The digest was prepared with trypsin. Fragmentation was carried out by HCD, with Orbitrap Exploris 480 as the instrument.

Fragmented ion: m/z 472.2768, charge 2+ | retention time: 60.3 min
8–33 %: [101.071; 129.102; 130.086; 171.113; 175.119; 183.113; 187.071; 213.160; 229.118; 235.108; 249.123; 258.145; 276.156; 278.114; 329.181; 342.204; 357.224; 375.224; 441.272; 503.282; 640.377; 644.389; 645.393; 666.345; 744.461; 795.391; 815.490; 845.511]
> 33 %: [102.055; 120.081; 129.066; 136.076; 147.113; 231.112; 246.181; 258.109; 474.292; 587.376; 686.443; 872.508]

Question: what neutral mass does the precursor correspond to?
The value is 942.539 Da, the product of (m/z − 1.00728) and 2.

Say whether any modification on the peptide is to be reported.
Nope.

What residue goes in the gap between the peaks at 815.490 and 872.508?
It works out to 57.018, which fits glycine (G) (residue mass 57.021).

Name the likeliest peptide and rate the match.
AGEVLVEVK
How sure: very high

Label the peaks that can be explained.
147.113 y(1)
246.181 y(2)
375.224 y(3)
474.292 y(4)
587.376 y(5)
686.443 y(6)
815.490 y(7)
872.508 y(8)
129.066 b(2)
258.109 b(3)
129.102 y(1)-H2O
130.086 y(1)-NH3
101.071 a(2)
187.071 int GE
213.160 int VL
229.118 int EV
342.204 int EVL
441.272 int EVLV
102.055 imm. E

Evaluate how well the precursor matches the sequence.
Against the calculated m/z of 472.2766, the error is +0.5 ppm.

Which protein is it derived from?
S-(hydroxymethyl)glutathione dehydrogenase (adhI, Q1M3U1, Rhizobium johnstonii), residues 27 to 35; it is shared, with other genes numbering 27.